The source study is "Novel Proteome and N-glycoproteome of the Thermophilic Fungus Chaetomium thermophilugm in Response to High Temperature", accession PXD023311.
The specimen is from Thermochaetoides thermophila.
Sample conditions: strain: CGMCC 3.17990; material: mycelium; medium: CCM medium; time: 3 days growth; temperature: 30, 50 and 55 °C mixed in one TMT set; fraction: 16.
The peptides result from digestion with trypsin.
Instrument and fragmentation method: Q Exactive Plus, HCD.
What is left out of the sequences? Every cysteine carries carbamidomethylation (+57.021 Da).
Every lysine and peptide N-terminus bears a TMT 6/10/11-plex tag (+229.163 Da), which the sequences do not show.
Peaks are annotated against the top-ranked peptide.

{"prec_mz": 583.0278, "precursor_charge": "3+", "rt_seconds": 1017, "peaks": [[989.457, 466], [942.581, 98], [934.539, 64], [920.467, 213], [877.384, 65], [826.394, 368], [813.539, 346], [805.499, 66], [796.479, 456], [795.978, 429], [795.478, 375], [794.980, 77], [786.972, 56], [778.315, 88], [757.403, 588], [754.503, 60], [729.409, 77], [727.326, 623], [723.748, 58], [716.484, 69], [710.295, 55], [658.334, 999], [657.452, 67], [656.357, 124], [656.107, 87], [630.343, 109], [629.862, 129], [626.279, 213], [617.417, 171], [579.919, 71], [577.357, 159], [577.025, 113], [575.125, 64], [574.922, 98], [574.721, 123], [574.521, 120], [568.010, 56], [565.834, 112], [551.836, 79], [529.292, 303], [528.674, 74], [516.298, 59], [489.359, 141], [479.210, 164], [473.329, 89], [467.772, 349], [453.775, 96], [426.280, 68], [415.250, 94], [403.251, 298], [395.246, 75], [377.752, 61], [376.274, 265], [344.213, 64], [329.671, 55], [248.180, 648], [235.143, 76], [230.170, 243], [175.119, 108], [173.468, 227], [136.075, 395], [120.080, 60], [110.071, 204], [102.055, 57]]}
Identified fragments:
- 102.06: imm. E
- 230.17: intact tag
- 376.27: y1
- 403.25: b2++
- 467.77: b3++
- 489.36: y2
- 516.30: b4++
- 565.83: b5++
- 577.03: parent-H2O+++
- 577.36: parent-NH3+++
- 617.42: y3
- 629.86: b6++
- 716.48: y4
- 805.50: b2
- 813.54: y5
- 934.54: b3
- 942.58: y6
Matches: {"KW[+31.9898]EPVQLK": "90%"}
Mods: dioxidation on W2 | Molecular formula: C73[13C]12H138N15[15N]3O20 | Calculated mass: 1746.0648 Da | Mass error: -1.9 ppm | Bond coverage: 6 of 7